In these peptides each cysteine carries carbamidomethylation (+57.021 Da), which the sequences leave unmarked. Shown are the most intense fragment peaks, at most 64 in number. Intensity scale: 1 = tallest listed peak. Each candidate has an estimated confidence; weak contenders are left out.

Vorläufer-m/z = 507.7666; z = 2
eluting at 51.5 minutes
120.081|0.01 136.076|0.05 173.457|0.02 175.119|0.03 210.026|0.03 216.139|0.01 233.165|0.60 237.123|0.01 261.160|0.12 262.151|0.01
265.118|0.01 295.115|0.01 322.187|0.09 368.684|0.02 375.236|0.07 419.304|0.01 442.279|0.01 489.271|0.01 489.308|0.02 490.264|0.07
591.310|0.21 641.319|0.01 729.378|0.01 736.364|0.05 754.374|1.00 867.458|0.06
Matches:
1) FIYTDISR, almost certain
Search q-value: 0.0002
Assignments: imm F 120.08; imm Y 136.08; y1 175.12; a2 233.17; y4-NH3^2+ 237.12; b2 261.16; y2 262.15; int. YT 265.12; y6-H2O^2+ 368.68; y3 375.24; y4 490.26; y5 591.31; y6-H2O 736.36; y6 754.37; y7 867.46

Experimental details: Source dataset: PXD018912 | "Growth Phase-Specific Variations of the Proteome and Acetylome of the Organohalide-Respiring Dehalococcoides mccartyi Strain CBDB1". Organism(s): Dehalococcoides mccartyi CBDB1. The sample: strain: CBDB1; material: cells; medium: carbonate-buffered synthetic medium with acetate, hydrogen and 1,2,3-trichlorobenzene. The sample was digested using trypsin.